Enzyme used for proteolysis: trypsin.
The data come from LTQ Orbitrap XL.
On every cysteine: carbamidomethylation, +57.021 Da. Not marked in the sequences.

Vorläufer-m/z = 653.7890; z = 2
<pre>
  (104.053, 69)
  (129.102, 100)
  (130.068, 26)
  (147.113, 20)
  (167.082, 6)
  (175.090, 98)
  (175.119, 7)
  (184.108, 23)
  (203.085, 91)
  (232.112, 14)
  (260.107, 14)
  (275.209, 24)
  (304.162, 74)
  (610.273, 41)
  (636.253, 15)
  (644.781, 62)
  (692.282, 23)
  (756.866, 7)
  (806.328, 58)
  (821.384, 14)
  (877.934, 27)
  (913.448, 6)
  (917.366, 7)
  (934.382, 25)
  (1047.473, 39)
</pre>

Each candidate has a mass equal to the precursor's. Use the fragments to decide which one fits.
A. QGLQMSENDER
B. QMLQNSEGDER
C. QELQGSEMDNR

B fits best. Totals of matched b and y ions: 2 for A, 7 for B and 1 for C.

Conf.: confident, 99%
Interpreted peaks: 104.053 imm. M | 175.119 y1 | 232.112 a2 | 260.107 b2 | 304.162 y2 | 644.781 prec-H2O²⁺ | 692.282 y6 | 806.328 y7 | 917.366 y8-NH3 | 934.382 y8 | 1047.473 y9